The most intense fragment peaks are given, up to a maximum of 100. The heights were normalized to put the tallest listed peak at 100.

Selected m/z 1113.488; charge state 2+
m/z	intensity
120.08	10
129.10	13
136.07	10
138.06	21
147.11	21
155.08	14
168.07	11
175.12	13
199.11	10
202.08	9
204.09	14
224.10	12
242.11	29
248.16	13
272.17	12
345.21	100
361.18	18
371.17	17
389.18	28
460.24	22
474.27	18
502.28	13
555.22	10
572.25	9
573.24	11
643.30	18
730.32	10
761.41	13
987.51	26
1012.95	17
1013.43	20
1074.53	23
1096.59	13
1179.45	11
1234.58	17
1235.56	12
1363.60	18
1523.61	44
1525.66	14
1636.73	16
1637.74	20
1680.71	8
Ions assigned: 120.08 [imm(F)], 129.10 [y1-H2O], 147.11 [y1], 155.08 [internal-PG], 199.11 [internal-PT], 202.08 [b2], 224.10 [internal-SPG-H2O], 242.11 [internal-SPG], 248.16 [y2], 345.21 [y3], 460.24 [y4], 572.25 [b6-H2O], 573.24 [b6-NH3], 761.41 [y7], 987.51 [y9], 1012.95 [y18^2], 1074.53 [y10], 1234.58 [y11], 1363.60 [y12], 1523.61 [y13], 1636.73 [y14], 1637.74 [y14+i]
Rank 1: NSPGSFIC[+57.0215]EC[+57.0215]SPESTLDPTK 99%
Calculated monoisotopic mass: 2224.9616 Da
Share of listed intensity explained: 62%
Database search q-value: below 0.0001
From protein: Fibrillin-1 (Fbn1, A6HPX0)
Species: Rattus norvegicus
Precursor neutral mass: 2224.961 Da
Stretches of unproven order: N1-S2, P3-F6, P12-E13, S14-L16

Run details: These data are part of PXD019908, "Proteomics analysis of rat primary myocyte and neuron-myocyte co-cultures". The material is from Rattus norvegicus. The study asks how sympathetic neurons affect cardiomyocyte network dynamics and conduction, using neonatal rat cardiomyocyte monocultures and sympathetic stellate neuron–cardiomyocyte co-cultures. Label-free proteomics compared co-cultures with myocyte monocultures. Only the co-culture runs are in this set. Proteins were proteolysed with trypsin. The instrument used was Q Exactive.